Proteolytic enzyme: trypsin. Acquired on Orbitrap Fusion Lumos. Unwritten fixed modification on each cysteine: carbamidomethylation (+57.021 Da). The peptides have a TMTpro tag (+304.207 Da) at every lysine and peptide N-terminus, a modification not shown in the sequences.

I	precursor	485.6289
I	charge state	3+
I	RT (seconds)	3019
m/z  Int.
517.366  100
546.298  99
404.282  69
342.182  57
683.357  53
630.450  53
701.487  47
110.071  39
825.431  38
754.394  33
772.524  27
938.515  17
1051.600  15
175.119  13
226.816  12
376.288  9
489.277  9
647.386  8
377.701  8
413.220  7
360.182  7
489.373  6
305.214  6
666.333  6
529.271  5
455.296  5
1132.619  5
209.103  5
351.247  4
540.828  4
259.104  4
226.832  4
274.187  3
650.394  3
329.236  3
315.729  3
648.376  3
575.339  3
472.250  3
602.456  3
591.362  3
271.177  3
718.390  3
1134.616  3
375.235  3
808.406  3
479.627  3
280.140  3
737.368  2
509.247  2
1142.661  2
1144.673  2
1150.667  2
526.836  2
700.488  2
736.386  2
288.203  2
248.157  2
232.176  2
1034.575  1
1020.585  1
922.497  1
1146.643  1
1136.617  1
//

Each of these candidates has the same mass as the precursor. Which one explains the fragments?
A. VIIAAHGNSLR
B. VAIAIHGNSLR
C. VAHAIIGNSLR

A; VIIAAHGNSLR. Totals of matched b and y ions: 20 for A, 12 for B and 9 for C.

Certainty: secure, 99%
Marked peaks: 517.366 (b2); 546.298 (y5); 404.282 (b1); 342.182 (y6++); 683.357 (y6); 630.450 (b3); 701.487 (b4); 110.071 (imm. H); 825.431 (y8); 754.394 (y7); 772.524 (b5); 938.515 (y9); 1051.600 (y10); 175.119 (y1); 376.288 (a1); 489.277 (y4); 377.701 (y7++); 413.220 (y8++); 489.373 (a2); 305.214 (intact tag); 666.333 (y6-NH3); 529.271 (y5-NH3); 455.296 (b6++); 209.103 (int(AH)); 540.828 (b8++); 259.104 (int(GNS)); 575.339 (b9-H2O++); 472.250 (y4-NH3); 602.456 (a3); 271.177 (y2-NH3); 375.235 (y3); 808.406 (y8-NH3); 479.627 (parent-H2O+++); 280.140 (int(AAH)); 737.368 (y7-NH3); 736.386 (y7-H2O); 288.203 (y2); 1034.575 (y10-NH3)